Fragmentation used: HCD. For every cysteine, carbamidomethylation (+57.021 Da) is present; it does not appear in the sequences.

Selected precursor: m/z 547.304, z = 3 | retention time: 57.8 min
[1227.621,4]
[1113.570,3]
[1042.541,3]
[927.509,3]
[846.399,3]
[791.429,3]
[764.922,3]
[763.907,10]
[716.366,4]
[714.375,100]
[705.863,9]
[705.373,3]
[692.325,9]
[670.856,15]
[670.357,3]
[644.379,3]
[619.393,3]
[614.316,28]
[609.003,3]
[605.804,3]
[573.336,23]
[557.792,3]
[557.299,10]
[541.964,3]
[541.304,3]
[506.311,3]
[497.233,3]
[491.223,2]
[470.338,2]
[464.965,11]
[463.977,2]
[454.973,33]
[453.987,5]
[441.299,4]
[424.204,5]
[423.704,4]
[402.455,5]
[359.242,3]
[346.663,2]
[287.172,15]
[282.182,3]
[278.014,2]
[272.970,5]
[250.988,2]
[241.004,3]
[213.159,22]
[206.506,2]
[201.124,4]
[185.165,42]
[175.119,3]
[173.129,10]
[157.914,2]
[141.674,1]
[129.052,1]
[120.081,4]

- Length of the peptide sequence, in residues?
  15 amino acid residues.

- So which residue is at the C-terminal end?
  Arginine, R.

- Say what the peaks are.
  y_1 +R at 175.119, y_3 +AL at 359.242, y_4 +F at 506.311, y_5 +L at 619.393, y_8 +NGH at 927.509, y_9 +D at 1042.541, y_10 +A at 1113.570, y_10++ at 557.299, y_11 +N at 1227.621, y_11++ at 614.316, y_12++ +I at 670.856, y_13++ +S at 714.375, y_14++ +V at 763.907, b_2 +LV at 213.159, y_11-NH3++ at 605.804, y_13-H2O++ at 705.373, y_13-NH3++ at 705.863, b_3-H2O at 282.182, a_2 at 185.165, parent-H2O+++ at 541.304, internal SI-CO at 173.129, internal SI at 201.124, Imm-F at 120.081

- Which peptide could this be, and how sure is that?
  1) LVSINADNGHLFALR [near certain, 99%]

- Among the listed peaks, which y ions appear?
  y1, y3, y4, y5, y8, y9, y10, y11, y12, y13 and y14.

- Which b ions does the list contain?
  b2.

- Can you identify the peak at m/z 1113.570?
  Ion: y_10. m/z: 1113.570. Corresponds to the last 10 residues (ADNGHLFALR), charge 1+.

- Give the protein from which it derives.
  Protocadherin beta-16 (PCDHB16, Q9NRJ7), residues 503 to 517; it is shared, with other genes numbering 11.